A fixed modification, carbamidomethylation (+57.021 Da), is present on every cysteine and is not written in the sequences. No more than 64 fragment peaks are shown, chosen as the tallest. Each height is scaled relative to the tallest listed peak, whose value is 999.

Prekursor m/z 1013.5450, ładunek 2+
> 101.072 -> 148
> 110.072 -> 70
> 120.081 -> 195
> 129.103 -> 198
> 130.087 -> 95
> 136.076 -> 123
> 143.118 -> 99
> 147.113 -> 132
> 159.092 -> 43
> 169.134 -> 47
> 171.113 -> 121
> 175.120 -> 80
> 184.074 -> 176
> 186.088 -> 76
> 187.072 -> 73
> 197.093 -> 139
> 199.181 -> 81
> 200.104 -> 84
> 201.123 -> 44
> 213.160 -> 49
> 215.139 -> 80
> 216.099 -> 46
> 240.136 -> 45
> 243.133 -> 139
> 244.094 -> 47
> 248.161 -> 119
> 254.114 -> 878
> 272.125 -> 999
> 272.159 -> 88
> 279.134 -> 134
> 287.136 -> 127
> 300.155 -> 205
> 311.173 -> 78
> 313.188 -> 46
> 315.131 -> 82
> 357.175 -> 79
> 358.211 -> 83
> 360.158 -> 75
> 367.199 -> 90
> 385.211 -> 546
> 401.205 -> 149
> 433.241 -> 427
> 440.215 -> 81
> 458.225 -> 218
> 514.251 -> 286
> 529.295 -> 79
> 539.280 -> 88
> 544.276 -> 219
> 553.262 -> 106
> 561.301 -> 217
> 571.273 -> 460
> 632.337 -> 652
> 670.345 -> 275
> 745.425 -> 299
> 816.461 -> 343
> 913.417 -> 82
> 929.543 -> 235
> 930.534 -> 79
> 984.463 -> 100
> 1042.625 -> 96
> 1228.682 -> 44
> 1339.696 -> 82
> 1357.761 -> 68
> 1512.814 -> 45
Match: [Acetyl]-ATGLEGVQDALLAIAQGQTK (prob. 99%)
PTMs: acetylation on the N-terminus
Formula: C87H148N24O31
Calculated mass: 2025.0742 Da
Precursor error: +0.6 ppm
Cleavages seen: 16 of 19
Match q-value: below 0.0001
Protein: GTP cyclohydrolase II (rib-3, V5ILK6)
Organism: Neurospora crassa
Precursor neutral mass: 2025.075 Da
Residues whose order the peaks leave open: A1-G3, G17-Q18
Identified fragments:
> 101.072 -> 148 immonium Q
> 110.072 -> 70 ?
> 120.081 -> 195 ?
> 129.103 -> 198 y1-H2O
> 130.087 -> 95 y1-NH3
> 136.076 -> 123 ?
> 143.118 -> 99 int(GL-CO)
> 147.113 -> 132 y1
> 159.092 -> 43 ?
> 169.134 -> 47 ?
> 171.113 -> 121 int(GL)
> 175.120 -> 80 ?
> 184.074 -> 176 ?
> 186.088 -> 76 int(QG)
> 187.072 -> 73 int(EG)
> 197.093 -> 139 b2-H2O
> 199.181 -> 81 ?
> 200.104 -> 84 int(AQ)
> 201.123 -> 44 ?
> 213.160 -> 49 ?
> 215.139 -> 80 int(LE-CO)
> 216.099 -> 46 int(QD-CO)
> 240.136 -> 45 ?
> 243.133 -> 139 int(LE)
> 244.094 -> 47 int(QD)
> 248.161 -> 119 y2
> 254.114 -> 878 b3-H2O
> 272.125 -> 999 b3
> 272.159 -> 88 int(TGL)
> 279.134 -> 134 ?
> 287.136 -> 127 int(GQT)
> 300.155 -> 205 int(GLE)
> 311.173 -> 78 ?
> 313.188 -> 46 int(IAQ)
> 315.131 -> 82 int(QDA)
> 357.175 -> 79 int(GLEG)
> 358.211 -> 83 y3-H2O
> 360.158 -> 75 ?
> 367.199 -> 90 b4-H2O
> 385.211 -> 546 b4
> 401.205 -> 149 int(TGLE)
> 433.241 -> 427 y4
> 440.215 -> 81 ?
> 458.225 -> 218 ?
> 514.251 -> 286 b5
> 529.295 -> 79 ?
> 539.280 -> 88 ?
> 544.276 -> 219 y5-NH3
> 553.262 -> 106 b6-H2O
> 561.301 -> 217 y5
> 571.273 -> 460 b6
> 632.337 -> 652 y6
> 670.345 -> 275 b7
> 745.425 -> 299 y7
> 816.461 -> 343 y8
> 913.417 -> 82 b9
> 929.543 -> 235 y9
> 930.534 -> 79 ?
> 984.463 -> 100 b10
> 1042.625 -> 96 y10
> 1228.682 -> 44 y12
> 1339.696 -> 82 ?
> 1357.761 -> 68 ?
> 1512.814 -> 45 ?

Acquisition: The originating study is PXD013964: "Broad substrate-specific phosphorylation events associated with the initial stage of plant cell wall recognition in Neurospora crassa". The sample was obtained from Neurospora crassa. Sample conditions: strain: FGSC 2489; genotype: wild type; medium: Vogel's salts, pre-grown on 2% sucrose; treatment: cellobiose; dose: 0.5%; time: 2 minute. Enzyme used for proteolysis: trypsin. Measured on Q Exactive.